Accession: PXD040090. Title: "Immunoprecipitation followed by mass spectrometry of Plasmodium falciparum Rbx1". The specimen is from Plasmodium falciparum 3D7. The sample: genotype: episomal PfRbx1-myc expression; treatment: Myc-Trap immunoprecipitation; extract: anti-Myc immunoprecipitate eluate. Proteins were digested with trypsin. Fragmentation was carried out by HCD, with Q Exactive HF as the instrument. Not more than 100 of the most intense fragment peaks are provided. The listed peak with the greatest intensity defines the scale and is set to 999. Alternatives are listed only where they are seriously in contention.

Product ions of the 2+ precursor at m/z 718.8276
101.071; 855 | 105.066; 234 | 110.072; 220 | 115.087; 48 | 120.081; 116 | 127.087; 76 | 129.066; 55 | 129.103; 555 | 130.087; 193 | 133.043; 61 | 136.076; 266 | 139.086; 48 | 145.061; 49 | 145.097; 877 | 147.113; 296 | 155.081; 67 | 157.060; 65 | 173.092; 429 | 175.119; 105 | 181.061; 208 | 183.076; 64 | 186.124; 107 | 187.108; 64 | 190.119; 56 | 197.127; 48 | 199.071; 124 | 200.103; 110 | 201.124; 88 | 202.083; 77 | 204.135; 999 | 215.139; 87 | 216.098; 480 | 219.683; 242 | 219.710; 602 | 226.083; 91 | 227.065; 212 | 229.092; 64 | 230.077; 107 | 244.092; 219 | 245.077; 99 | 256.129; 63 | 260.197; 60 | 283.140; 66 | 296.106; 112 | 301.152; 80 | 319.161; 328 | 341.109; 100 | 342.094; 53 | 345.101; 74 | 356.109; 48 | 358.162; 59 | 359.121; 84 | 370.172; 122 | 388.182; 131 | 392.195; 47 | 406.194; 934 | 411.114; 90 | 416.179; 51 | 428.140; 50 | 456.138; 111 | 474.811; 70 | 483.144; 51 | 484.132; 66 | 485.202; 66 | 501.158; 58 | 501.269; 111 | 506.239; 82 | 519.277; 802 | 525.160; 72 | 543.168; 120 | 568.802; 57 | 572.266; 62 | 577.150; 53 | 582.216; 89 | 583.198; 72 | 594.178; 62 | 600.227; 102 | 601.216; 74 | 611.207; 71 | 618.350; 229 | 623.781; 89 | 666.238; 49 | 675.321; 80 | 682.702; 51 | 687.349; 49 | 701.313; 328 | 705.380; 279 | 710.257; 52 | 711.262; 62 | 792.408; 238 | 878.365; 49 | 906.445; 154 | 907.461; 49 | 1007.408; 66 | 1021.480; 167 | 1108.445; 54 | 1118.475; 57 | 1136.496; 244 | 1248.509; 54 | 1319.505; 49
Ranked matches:
* TAQDDNSSVLSDGK [99%]
Precursor mass error: -1.4 ppm | Intensity explained: 60% | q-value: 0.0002 | Taxon: Plasmodium falciparum | Measured neutral mass: 1435.641 Da | Residues the ladder does not order: T1-A2
Peak assignments:
immonium Q 101.071
y1-H2O 129.103
y1-NH3 130.087
a2 145.097
y1 147.113
b2-H2O 155.081
b2 173.092
y2-H2O 186.124
y2-NH3 187.108
internal AQ 200.103
internal LS 201.124
internal NS 202.083
y2 204.135
internal QD-CO 216.098
internal DN 230.077
internal QD 244.092
b3-H2O 283.140
b3 301.152
y3 319.161
internal DDN 345.101
internal QDD 359.121
y4-H2O 388.182
y4 406.194
b4 416.179
y5-H2O 501.269
y5 519.277
y6 618.350
y12-H2O++ 623.781
y7 705.380
y8 792.408
y9 906.445
y10 1021.480
y11 1136.496